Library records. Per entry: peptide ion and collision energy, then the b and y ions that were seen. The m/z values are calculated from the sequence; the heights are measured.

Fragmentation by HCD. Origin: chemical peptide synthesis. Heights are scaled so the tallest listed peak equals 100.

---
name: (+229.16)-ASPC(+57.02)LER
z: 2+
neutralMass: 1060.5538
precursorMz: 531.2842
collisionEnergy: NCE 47
mz: [175.1190,301.2073,304.1616,388.2393,417.2456,645.3228,674.3290,758.4068,761.3610]
h: [100,30,9,72,6,31,11,6,7]
label: ["y1","b1","y2","b2","y3","b4","y5","b5","y6"]

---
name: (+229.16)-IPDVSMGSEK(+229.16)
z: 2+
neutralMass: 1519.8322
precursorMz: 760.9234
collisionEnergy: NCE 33
mz: [343.2543,376.2757,505.3183,555.3340,589.7999,592.3503,649.3718,654.4024,741.4344,780.4123,867.4443,872.4749,966.5128,1081.5397,1145.5710,1178.5924]
h: [100,21,7,28,6,7,18,5,4,13,17,1,26,4,3,98]
label: ["b1","y1","y2","b3","y9²⁺","y3","y4","b4","b5","y5","y6","b6","y7","y8","b9","y9"]

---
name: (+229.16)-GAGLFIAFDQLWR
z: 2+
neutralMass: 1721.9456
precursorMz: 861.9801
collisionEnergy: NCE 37
mz: [175.1190,361.1983,474.2823,602.3409,675.4027,717.3679,788.4868,859.5239,935.4734,1006.5923,1048.5575,1121.6193,1249.6779,1362.7620]
h: [46,12,7,100,41,7,35,29,10,5,12,33,6,10]
label: ["y1","y2","y3","y4","b5","y5","b6","b7","y7","b8","y8","b9","b10","b11"]

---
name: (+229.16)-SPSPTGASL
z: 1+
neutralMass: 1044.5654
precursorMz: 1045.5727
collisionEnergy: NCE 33
mz: [317.2022,501.2870,545.2930,632.3250,699.3875,729.3777,756.4089,827.4460,914.4781]
h: [100,94,85,16,27,68,25,45,32]
label: ["b1","b3","y6","y7","b5","y8","b6","b7","b8"]

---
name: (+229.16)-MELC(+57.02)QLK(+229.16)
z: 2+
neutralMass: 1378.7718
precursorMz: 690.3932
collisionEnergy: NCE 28
mz: [361.2107,376.2757,389.2281,489.3598,490.2533,603.3373,617.4184,763.3680,777.4490,890.5331,1004.5106,1019.5757]
h: [68,100,4,46,97,49,38,32,60,56,36,47]
label: ["b1","y1","y4²⁺","y2","b2","b3","y3","b4","y4","y5","b6","y6"]

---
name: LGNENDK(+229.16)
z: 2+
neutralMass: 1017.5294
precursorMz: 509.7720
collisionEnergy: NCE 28
mz: [171.1128,285.1557,367.6977,376.2757,414.1983,424.7192,453.2299,491.3027,528.2413,605.3456,643.2682,734.3882,848.4312,905.4526]
h: [12,26,6,72,14,11,7,66,3,100,2,37,8,23]
label: ["b2","b3","y4²⁺","y1","b4","y5²⁺","y6²⁺","y2","b5","y3","b6","y4","y5","y6"]

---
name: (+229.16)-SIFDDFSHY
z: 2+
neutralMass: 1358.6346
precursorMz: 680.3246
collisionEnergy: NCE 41
mz: [182.0812,317.2022,319.1401,406.1721,430.2863,553.2405,577.3547,668.2675,692.3817,807.4086,954.4770,1041.5090]
h: [1,20,20,3,22,1,12,1,30,100,17,8]
label: ["y1","b1","y2","y3","b2","y4","b3","y5","b4","b5","b6","b7"]

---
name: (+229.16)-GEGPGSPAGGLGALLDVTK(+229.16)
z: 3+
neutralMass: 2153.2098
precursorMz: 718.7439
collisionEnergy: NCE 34
mz: [376.2757,416.2343,473.2557,477.3234,570.3085,576.3918,627.3300,691.4188,714.3620,804.5028,882.4518,917.5869,939.4733,988.6240,996.4948,1045.6455,1109.5789,1166.6003,1237.6375,1350.7214]
h: [27,5,5,42,2,17,5,100,27,27,8,8,3,2,14,5,5,3,6,2]
label: ["y1","b2","b3","y2","b4","y3","b5","y4","b6","y5","b8","y6","b9","y7","b10","y8","b11","b12","b13","b14"]

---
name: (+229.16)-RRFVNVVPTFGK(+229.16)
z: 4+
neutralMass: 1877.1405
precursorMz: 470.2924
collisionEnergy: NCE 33
mz: [188.6415,217.1522,290.6864,301.5222,334.5450,367.5678,376.2757,389.7367,399.9188,433.2972,451.7797,501.3139,550.8481,580.3656,599.3745,649.8984,681.4133,723.4326,778.4661]
h: [2,3,7,8,9,18,27,3,4,100,17,40,70,40,6,28,9,1,9]
label: ["y1²⁺","y2²⁺","y3²⁺","b5³⁺","b6³⁺","b7³⁺","y1","y5²⁺","b8³⁺","y2","b5²⁺","b6²⁺","b7²⁺","y3","b8²⁺","b9²⁺","y4","b10²⁺","y5"]

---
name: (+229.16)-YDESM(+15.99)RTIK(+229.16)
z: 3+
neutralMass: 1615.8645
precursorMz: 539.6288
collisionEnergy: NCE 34
mz: [376.2757,489.3598,490.7917,508.2605,555.3129,590.4075,637.3031]
h: [67,33,33,100,67,33,33]
label: ["y1","y2","y6²⁺","b2","y7²⁺","y3","b3"]

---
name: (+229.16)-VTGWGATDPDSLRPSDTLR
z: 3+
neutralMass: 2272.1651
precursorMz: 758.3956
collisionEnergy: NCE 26
mz: [175.1190,329.2386,389.2507,430.2863,487.3078,522.7935,628.8333,673.3871,688.3624,730.4086,793.4122,800.8999,922.4503,942.9681,972.9741,1017.5203,1050.0339,1229.6000]
h: [4,4,11,1,1,19,100,2,3,1,2,1,1,11,4,35,3,3]
label: ["y1","b1","y3","b2","b3","y9²⁺","y11²⁺","b4","y6","b5","b13²⁺","y15²⁺","y17²⁺","b16²⁺","y18²⁺","b8","b18²⁺","b10"]

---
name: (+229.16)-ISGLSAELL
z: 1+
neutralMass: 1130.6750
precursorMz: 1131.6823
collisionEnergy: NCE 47
mz: [132.1019,245.1860,343.2543,430.2863,487.3078,600.3918,687.4238,758.4610,887.5035]
h: [2,1,97,96,100,37,27,4,1]
label: ["y1","y2","b1","b2","b3","b4","b5","b6","b7"]

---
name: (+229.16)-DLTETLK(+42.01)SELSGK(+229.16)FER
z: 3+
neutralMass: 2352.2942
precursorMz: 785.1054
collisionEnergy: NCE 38
mz: [175.1190,304.1616,345.1971,433.2583,451.2299,458.2812,476.7743,533.3163,536.8080,559.3289,580.3240,597.8376,641.3536,688.3715,726.4064,782.9484,789.4192,833.4723,865.5093,897.9936,902.5032,948.5174,952.0430,952.5413,1005.0594,1025.5773,1065.6254,1072.6088,1090.0985,1159.6407,1194.6680,1281.7001,1288.6833,1451.8055,1564.8896]
h: [93,12,100,19,16,34,14,90,13,34,10,12,32,78,35,23,84,43,18,17,70,42,9,54,42,8,29,26,50,8,15,49,10,19,6]
label: ["y1","y2","b1","y5²⁺","y3","b2","y6²⁺","y7²⁺","b7²⁺","b3","b8²⁺","y8²⁺","y9²⁺","b4","y10²⁺","y11²⁺","b5","y12²⁺","y5","y13²⁺","b6","y14²⁺","b13²⁺","y6","y15²⁺","b14²⁺","y7","b7","b15²⁺","b8","y8","y9","b9","y10","y11"]

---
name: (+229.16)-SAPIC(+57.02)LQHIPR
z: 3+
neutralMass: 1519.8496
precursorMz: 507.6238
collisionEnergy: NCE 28
mz: [175.1190,261.6610,272.1717,325.6903,382.2323,385.2558,388.2393,462.2476,485.2921,522.3147,567.3160,568.8078,598.3762,602.8346,625.3499,650.3733,758.4068,763.4573,871.4909,923.4880,999.5494]
h: [10,34,69,6,14,39,62,23,8,100,5,52,76,3,25,49,40,26,13,17,17]
label: ["y1","y4²⁺","y2","y5²⁺","y6²⁺","y3","b2","y7²⁺","b3","y4","y9²⁺","b8²⁺","b4","y10²⁺","b9²⁺","y5","b5","y6","b6","y7","b7"]